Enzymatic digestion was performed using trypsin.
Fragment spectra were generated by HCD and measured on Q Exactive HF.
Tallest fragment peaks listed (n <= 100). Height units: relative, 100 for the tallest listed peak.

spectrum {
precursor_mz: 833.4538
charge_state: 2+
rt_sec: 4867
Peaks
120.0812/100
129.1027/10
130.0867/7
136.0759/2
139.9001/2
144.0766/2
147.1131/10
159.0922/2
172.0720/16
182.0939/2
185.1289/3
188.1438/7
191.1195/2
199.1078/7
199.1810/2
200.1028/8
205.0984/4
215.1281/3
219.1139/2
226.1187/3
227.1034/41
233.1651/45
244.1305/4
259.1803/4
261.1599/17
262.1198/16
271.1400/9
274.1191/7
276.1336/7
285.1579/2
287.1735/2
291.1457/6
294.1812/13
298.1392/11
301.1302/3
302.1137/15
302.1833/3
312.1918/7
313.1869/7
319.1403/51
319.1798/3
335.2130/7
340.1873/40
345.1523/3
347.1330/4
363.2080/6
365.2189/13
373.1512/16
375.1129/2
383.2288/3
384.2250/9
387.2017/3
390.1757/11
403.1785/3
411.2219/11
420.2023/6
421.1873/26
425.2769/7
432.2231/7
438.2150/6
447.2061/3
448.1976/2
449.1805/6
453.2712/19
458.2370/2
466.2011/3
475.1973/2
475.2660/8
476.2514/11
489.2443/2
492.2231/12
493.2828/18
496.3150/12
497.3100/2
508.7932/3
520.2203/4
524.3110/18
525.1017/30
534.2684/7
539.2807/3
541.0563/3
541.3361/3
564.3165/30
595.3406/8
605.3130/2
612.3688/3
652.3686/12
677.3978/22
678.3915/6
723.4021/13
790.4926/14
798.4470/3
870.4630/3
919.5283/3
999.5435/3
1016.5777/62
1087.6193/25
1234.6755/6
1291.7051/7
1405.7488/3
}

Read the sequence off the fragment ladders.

The uncharged mass of the precursor at m/z 833.4538 (2+) is 1664.893 Da.

The y ladder begins at 19.018 (water plus a proton) and is read from the C-terminus:
y1 147.1131: +128.0953 = K
y2 294.1812: +147.0681 = F
y3 365.2189: +71.0377 = A
y4 493.2828: +128.0639 = Q
y5 564.3165: +71.0337 = A
y6 677.3978: +113.0813 = L/I
y8 919.5283: +242.1305 = possibly E + L/I, or K + N
y9 1016.5777: +97.0494 = P
y10 1087.6193: +71.0416 = A
y11 1234.6755: +147.0562 = F
y12 1291.7051: +57.0296 = G
y13 1405.7488: +114.0437 = N
MH+ minus the last y ion: 260.15 = possibly F + L/I

With a proton (1.007) as the starting point, the b ladder from the N-terminus reads:
b2 261.1599: +260.1526 = possibly F + L/I
b4 432.2231: +171.0632 = possibly G + N

Reading, N- to C-terminus: <gap 260.1526>NGFAP<gap 242.1305>LAQAFK (unresolved stretches are given as masses). Read L as L or I.

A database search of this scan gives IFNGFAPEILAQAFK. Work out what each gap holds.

260.1526 Da is IF, whose residues add up to 260.152.
242.1305 Da is EI, whose residues add up to 242.127.
The peptide's calculated mass is 1664.893 Da.

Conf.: secure, 99%
Annotated peaks:
ion	m/z
y1	147.1131
y2	294.1812
y3	365.2189
y4	493.2828
y5	564.3165
y6	677.3978
y8	919.5283
y9	1016.5777
y9++	508.7932
y10	1087.6193
y11	1234.6755
y12	1291.7051
y13	1405.7488
b2	261.1599
b4	432.2231
y1-H2O	129.1027
y1-NH3	130.0867
y4-H2O	475.2660
y4-NH3	476.2514
y9-NH3	999.5435
a2	233.1651
internal-AQA	271.1400
internal-GFA	276.1336
internal-APE	298.1392
internal-LAQ	313.1869
internal-FNG	319.1403
internal-PEI	340.1873
internal-LAQA	384.2250
internal-NGFA	390.1757
internal-APEI	411.2219
internal-PEIL	453.2712
internal-PEILA	524.3110
internal-PEILAQ	652.3686
imm. F	120.0812